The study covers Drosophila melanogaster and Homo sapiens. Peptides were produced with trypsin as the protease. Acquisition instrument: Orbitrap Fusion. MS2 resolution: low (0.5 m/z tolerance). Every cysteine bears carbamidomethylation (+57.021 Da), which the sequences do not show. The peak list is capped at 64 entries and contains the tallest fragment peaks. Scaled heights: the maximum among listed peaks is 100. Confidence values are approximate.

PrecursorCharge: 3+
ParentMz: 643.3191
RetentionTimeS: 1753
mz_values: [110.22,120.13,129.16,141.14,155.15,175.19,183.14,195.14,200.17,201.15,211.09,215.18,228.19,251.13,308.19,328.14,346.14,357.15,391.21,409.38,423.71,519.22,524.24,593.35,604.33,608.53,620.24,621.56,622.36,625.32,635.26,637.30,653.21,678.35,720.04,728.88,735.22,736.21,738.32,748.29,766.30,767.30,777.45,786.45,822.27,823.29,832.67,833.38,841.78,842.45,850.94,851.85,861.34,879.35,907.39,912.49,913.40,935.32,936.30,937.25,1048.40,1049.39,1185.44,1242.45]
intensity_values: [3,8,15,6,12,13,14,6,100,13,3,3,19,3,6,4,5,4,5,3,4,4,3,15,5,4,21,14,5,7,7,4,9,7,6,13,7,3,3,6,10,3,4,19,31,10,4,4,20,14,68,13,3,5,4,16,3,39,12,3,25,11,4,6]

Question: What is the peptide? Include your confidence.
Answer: NIEDTLGHLLSDTQTDR - firm

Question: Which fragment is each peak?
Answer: 175.19 y1; 391.21 y3; 519.22 y4; 620.24 y5; 735.22 y6; 822.27 y7; 935.32 y8; 1048.40 y9; 1185.44 y10; 593.35 y10++; 1242.45 y11; 621.56 y11++; 678.35 y12++; 728.88 y13++; 786.45 y14++; 850.94 y15++; 907.39 y16++; 228.19 b2; 357.15 b3; 841.78 y15-H2O++; 211.09 b2-NH3; 200.17 a2; 736.21 y6 isotope; 823.29 y7 isotope; 936.30 y8 isotope; 1049.39 y9 isotope

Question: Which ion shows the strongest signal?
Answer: m/z 200.17 corresponds to a2, i.e. the first 2 residues (NI), charge 1+, minus CO.

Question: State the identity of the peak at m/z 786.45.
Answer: The signal at m/z 786.45 is annotated y14++: the last 14 residues (DTLGHLLSDTQTDR), charge 2+.